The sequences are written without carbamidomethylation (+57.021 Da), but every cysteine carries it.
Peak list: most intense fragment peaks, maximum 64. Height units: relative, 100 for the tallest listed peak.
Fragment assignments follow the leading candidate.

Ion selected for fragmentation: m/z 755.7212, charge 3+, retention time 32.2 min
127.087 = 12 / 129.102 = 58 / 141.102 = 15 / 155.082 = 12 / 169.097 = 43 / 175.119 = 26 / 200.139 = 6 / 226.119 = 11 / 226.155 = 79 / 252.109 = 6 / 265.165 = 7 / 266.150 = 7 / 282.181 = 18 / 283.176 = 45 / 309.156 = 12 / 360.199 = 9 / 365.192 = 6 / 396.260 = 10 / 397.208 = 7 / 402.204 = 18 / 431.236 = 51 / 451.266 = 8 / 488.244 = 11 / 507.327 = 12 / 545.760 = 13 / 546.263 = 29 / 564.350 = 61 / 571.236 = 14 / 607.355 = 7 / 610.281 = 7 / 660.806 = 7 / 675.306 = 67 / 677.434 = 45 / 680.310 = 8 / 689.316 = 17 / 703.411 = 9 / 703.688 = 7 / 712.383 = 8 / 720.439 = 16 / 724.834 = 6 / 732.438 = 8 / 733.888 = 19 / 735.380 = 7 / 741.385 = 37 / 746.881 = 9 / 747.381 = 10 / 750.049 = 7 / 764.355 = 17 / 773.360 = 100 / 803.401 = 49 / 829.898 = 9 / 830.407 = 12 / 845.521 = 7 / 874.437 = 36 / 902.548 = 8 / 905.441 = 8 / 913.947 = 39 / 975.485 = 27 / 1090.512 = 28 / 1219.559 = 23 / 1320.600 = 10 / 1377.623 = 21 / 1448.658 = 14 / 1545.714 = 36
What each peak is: 175.119 (y1 +R), 360.199 (y3 +AN), 431.236 (y4 +A), 546.263 (y5 +D), 675.306 (y6 +E), 803.401 (y7 +K), 402.204 (y7²⁺), 874.437 (y8 +A), 975.485 (y9 +T), 488.244 (y9²⁺), 1090.512 (y10 +D), 545.760 (y10²⁺), 1219.559 (y11 +E), 610.281 (y11²⁺), 1320.600 (y12 +T), 660.806 (y12²⁺), 1377.623 (y13 +G), 689.316 (y13²⁺), 1448.658 (y14 +A), 724.834 (y14²⁺), 1545.714 (y15 +P), 773.360 (y15²⁺), 829.898 (y16²⁺ +L), 913.947 (y18²⁺ +PA), 703.688 (y21³⁺ +GPK), 607.355 (b6), 720.439 (b7 +L), 680.310 (y13-H2O²⁺), 764.355 (y15-H2O²⁺), 905.441 (y18-NH3²⁺), 703.411 (b7-NH3), 129.102 (a1), 283.176 (a3), 750.049 (p-NH3³⁺), 127.087 (int. GP-CO), 141.102 (int. PA-CO), 155.082 (int. GP), 169.097 (int. PA), 200.139 (int. AK), 226.119 (int. PAG), 226.155 (int. PK), 282.181 (int. PAL), 507.327 (int. PKPAL), 571.236 (int. PAGTED), 830.407 (y16²⁺+i)
Rank 1: (+43.01)-LGPKPALPAGTEDTAKEDAANR, 0.99
Backbone bonds with an ion: 17 of 21; Organism: Homo sapiens; Neutral mass: 2264.142 Da; Residues the ladder does not order: G2-K4, P5-A6, A20-N21

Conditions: Sample origin: Homo sapiens. The sample: clinical group: histologically normal; time: adult; material: natural killer cells; extract: basic reversed-phase peptide fractionation; method: basic reversed-phase fractionation, LTQ Orbitrap Elite; fraction: 23. MS/MS fragmentation: HCD.